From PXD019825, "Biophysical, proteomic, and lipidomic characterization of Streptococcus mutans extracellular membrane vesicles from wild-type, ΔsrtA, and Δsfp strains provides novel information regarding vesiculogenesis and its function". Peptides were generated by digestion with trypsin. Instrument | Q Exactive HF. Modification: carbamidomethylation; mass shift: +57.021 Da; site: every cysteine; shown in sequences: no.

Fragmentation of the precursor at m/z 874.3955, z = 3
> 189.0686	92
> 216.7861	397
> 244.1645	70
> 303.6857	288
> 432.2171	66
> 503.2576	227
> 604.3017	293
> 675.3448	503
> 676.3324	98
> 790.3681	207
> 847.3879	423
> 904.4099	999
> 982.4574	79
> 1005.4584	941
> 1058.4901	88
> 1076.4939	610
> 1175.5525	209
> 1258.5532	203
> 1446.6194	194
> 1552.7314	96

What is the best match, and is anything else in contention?
GMSGDELELHTFEVATGGDATAQER - 99%

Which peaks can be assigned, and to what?
| m/z | ion |
|---|---|
| 189.0686 | b2 |
| 432.2171 | y3 |
| 503.2576 | y4 |
| 604.3017 | y5 |
| 675.3448 | y6 |
| 790.3681 | y7 |
| 847.3879 | y8 |
| 904.4099 | y9 |
| 1005.4584 | y10 |
| 1058.4901 | y11-H2O |
| 1076.4939 | y11 |
| 1175.5525 | y12 |
| 1446.6194 | b13 |
| 1552.7314 | y15 |